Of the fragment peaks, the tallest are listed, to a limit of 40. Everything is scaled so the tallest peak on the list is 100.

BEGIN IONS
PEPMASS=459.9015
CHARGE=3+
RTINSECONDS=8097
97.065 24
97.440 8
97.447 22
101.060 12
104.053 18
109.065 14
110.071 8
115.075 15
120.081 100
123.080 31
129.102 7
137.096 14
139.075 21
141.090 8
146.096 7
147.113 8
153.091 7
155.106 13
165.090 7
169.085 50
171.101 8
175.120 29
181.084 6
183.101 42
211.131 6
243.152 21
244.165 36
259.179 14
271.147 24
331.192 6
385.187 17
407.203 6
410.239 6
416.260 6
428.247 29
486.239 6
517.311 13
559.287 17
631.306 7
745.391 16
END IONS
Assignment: (+26.02)-IMNTFSVMPSPK, 85%
Mods: an acetaldehyde adduct on the N-terminus; Calculated mass: 1376.6832 Da; Mass error: -0.4 ppm; Cleavages seen: 9 of 11; Observed mass: 1376.683 Da; Residues the ladder does not order: I1-M2, S6-V7
Ion assignments:
  104.053 immonium M
  120.081 immonium F
  129.102 y1-18
  147.113 y1
  243.152 a2
  244.165 y2
  271.147 b2
  331.192 y3
  385.187 b3
  410.239 y4-18
  428.247 y4
  486.239 b4
  559.287 y5
  745.391 y7

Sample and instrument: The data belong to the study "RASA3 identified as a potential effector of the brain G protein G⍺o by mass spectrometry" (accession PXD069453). The sample derives from Mus musculus. Experimental condition: material: whole brain lysate immunoprecipitate; treatment: anti-Gαo IP, GDP; dose: 100 µM nucleotide; extract: gel plug in-gel tryptic digest. Proteolysis was carried out with trypsin. These are HCD spectra acquired on Q Exactive Plus.